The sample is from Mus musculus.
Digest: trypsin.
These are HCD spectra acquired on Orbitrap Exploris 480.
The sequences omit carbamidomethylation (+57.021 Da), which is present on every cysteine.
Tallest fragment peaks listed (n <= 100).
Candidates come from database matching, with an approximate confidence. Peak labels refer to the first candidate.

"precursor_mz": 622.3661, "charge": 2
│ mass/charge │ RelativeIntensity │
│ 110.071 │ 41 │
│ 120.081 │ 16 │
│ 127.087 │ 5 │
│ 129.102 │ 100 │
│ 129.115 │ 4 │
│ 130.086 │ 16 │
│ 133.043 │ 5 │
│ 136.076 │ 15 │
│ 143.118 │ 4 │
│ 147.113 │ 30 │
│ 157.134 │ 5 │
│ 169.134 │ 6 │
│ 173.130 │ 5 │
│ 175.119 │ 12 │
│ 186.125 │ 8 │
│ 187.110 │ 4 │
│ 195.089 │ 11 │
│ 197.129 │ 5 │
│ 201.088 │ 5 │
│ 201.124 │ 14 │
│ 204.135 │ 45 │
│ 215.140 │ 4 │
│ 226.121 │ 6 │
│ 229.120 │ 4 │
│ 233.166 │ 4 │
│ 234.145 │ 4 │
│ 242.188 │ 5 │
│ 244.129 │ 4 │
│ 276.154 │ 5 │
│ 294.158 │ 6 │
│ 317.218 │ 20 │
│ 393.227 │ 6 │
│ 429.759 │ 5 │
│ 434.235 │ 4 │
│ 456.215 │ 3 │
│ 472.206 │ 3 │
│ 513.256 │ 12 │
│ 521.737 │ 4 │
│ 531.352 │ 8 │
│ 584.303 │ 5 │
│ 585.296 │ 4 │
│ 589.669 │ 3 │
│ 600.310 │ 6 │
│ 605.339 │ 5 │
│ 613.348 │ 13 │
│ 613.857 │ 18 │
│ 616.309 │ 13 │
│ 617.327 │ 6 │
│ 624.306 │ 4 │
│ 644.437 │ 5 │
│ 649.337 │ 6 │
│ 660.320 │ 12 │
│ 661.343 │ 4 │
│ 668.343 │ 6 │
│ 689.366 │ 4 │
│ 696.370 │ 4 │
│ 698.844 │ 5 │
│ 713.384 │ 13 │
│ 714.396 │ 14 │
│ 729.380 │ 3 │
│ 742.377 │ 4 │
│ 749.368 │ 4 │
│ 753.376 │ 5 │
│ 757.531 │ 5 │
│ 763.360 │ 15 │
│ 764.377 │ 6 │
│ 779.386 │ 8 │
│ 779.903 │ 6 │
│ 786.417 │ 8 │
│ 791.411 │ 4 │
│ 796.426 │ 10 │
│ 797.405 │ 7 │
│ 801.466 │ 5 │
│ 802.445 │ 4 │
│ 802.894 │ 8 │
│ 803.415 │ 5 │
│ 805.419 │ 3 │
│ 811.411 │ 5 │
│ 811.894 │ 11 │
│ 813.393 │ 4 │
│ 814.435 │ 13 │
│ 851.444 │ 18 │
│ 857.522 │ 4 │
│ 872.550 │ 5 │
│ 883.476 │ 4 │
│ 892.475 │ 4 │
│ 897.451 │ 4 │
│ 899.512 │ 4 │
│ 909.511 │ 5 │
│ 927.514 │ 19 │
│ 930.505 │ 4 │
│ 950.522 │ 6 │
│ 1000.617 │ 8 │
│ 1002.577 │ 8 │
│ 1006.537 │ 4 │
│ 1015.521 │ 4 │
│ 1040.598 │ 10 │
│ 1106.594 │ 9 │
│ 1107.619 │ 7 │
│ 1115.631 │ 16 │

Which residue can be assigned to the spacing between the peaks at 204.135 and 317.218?
The match is leucine or isoleucine (L/I): gap 113.083, residue mass 113.084.

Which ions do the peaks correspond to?
129.102 [y1-H2O], 204.135 [y2], 147.113 [y1], 317.218 [y3], 927.514 [b8], 613.857 [parent-NH3(2+)], 130.086 [y1-NH3], 1115.631 [y10], 814.435 [b7], 713.384 [b6], 1040.598 [b9], 796.426 [b7-H2O], 186.125 [y2-H2O], 531.352 [y5], 1000.617 [y9], 797.405 [b7-NH3], 226.121 [b2-H2O], 909.511 [b8-H2O], 644.437 [y6], 872.550 [y8], 244.129 [b2], 187.110 [y2-NH3], 472.206 [DQDL internal]

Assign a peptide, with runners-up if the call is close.
KDQDLITIIGK 99%